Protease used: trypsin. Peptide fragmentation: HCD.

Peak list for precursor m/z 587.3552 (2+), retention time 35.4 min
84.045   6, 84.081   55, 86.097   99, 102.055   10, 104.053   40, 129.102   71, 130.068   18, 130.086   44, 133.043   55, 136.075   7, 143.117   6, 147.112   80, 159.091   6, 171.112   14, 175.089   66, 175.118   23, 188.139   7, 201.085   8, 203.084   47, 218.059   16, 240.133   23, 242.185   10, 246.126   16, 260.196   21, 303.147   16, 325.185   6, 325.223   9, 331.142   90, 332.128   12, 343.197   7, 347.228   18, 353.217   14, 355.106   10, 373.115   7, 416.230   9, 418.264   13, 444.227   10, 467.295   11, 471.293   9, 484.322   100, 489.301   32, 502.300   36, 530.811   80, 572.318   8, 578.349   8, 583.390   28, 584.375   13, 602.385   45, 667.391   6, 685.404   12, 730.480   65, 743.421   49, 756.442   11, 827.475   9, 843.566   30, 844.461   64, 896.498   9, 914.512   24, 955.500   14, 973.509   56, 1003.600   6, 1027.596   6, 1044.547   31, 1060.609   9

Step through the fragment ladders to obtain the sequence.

Precursor at m/z 587.3552 and 2+, hence neutral mass 1172.696 Da.

Beginning at water plus a proton (19.018), read the y ions from the C-terminus:
y1 147.112: +128.094 = K
y2 260.196: +113.084 = L/I
y3 347.228: +87.032 = S
y4 418.264: +71.036 = A
y5 489.301: +71.037 = A
y6 602.385: +113.084 = L/I
y7 730.480: +128.095 = K
y8 843.566: +113.086 = L/I
y9 1003.600: +160.034 = C(+57.02)
y10 1060.609: +57.009 = G
The whole peptide (MH+) lies 113.09 above the last y ion, matching L/I

Starting from a proton (1.007), the b series reads from the N-terminus:
b2 171.112: +170.105 = a gap consistent with A + V, or G + L/I
b3 331.142: +160.030 = C(+57.02)
b4 444.227: +113.085 = L/I
b5 572.318: +128.091 = K
b6 685.404: +113.086 = L/I
b7 756.442: +71.038 = A
b8 827.475: +71.033 = A
b9 914.512: +87.037 = S
b10 1027.596: +113.084 = L/I
(MH+ - H2O) less the final b ion: 128.10 = K

Calculated mass 1172.695 Da; matched peptide LGC[+57.0215]IKIAASLK. The ladders do not distinguish L from I.

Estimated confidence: 99%
Interpreted peaks: [(84.081, "imm(K-NH3)"), (86.097, "imm(L/I)"), (129.102, "y1-H2O"), (130.086, "y1-NH3"), (133.043, "imm(C(cam))"), (143.117, "a2"), (147.112, "y1"), (171.112, "b2"), (218.059, "int(GC[+57.0215])"), (242.185, "y2-H2O"), (260.196, "y2"), (303.147, "a3"), (331.142, "b3"), (343.197, "int(IAAS)"), (347.228, "y3"), (416.230, "a4"), (418.264, "y4"), (444.227, "b4"), (471.293, "y5-H2O"), (489.301, "y5"), (502.300, "y9++"), (530.811, "y10++"), (572.318, "b5"), (578.349, "p-H2O++"), (584.375, "y6-H2O"), (602.385, "y6"), (667.391, "b6-H2O"), (685.404, "b6"), (730.480, "y7"), (756.442, "b7"), (827.475, "b8"), (843.566, "y8"), (896.498, "b9-H2O"), (914.512, "b9"), (1003.600, "y9"), (1027.596, "b10"), (1060.609, "y10")]